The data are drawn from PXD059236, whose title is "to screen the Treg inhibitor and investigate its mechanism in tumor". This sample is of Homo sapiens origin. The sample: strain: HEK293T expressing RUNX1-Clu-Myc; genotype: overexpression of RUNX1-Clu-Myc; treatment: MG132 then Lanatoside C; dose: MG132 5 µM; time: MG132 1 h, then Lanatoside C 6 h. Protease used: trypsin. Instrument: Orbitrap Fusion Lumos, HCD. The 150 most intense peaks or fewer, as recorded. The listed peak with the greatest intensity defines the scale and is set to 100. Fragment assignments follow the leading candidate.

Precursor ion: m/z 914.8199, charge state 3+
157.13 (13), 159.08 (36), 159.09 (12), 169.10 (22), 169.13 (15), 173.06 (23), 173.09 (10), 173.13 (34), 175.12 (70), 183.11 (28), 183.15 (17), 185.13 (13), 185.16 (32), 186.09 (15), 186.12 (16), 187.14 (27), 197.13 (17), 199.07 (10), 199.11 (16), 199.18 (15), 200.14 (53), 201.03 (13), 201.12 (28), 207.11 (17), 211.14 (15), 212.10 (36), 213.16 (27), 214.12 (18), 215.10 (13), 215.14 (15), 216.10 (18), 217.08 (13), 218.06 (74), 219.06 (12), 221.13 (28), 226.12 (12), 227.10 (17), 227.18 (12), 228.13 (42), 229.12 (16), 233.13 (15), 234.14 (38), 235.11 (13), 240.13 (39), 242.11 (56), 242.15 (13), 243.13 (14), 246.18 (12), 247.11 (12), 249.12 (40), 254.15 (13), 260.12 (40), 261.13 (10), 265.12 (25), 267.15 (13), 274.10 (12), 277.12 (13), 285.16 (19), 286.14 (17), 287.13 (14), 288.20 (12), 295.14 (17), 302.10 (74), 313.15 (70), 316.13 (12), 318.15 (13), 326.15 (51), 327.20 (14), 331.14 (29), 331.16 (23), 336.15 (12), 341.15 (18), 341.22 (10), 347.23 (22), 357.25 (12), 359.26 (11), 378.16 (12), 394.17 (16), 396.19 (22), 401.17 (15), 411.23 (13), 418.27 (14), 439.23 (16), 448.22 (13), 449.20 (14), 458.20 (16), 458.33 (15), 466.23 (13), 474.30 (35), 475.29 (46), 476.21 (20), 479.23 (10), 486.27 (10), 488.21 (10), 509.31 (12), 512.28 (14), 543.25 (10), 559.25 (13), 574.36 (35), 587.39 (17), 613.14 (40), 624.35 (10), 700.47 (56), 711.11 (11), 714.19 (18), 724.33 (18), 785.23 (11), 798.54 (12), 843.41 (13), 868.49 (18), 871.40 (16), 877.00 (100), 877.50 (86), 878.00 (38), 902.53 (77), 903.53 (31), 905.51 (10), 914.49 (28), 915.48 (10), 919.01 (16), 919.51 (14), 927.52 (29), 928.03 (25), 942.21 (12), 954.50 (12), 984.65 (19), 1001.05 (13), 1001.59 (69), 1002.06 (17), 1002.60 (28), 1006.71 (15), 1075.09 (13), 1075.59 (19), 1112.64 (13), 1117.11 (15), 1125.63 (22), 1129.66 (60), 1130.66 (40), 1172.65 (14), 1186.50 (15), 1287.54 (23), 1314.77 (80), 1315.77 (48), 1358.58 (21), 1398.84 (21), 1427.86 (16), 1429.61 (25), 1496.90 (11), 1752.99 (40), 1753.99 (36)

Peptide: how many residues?
24 residues long.

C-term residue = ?
Arginine, written R.

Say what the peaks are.
175.12 [y1]; 288.20 [y2]; 474.30 [y4]; 587.39 [y5]; 700.47 [y6]; 902.53 [y8]; 1001.59 [y9]; 1129.66 [y10]; 1314.77 [y11]; 1427.86 [y12]; 1752.99 [y15]; 877.00 [y15^2]; 927.52 [y16^2]; 1001.05 [y17^2]; 159.08 [b2]; 260.12 [b3]; 331.16 [b4]; 1112.64 [y10-17]; 868.49 [y15-17^2]; 919.01 [y16-17^2]; 242.11 [b3-18]; 313.15 [b4-18]; 476.21 [b5-18]; 724.33 [b7-18]; 871.40 [b8-18]; 318.15 [TAY-18 internal]; 326.15 [PNN internal]; 336.15 [TAY internal]; 396.19 [TFF internal]; 439.23 [PNNI internal]; 559.25 [YTFF internal]; 624.35 [PNNIK(cam) internal]; 261.13 [b3 iso1]; 877.50 [y15^2 iso1]; 878.00 [y15^2 iso2]; 903.53 [y8 iso1]; 919.51 [y16-17^2 iso1]; 928.03 [y16^2 iso1]; 1002.60 [y9 iso1]; 1130.66 [y10 iso1]; 1315.77 [y11 iso1]; 1753.99 [y15 iso1]

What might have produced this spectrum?
TGTAYTFFTPNNIK(cam)QVSDLISVLR
Match probability: 90%

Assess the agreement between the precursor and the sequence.
That is an error of -0.3 ppm, since the calculated m/z is 914.8202.

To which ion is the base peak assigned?
m/z: 877.00 | Ion: y15^2 | Description: the last 15 residues (PNNIKQVSDLISVLR), charge 2+

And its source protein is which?
Probable ATP-dependent RNA helicase DDX5 (DDX5, P17844), residues 438 to 461.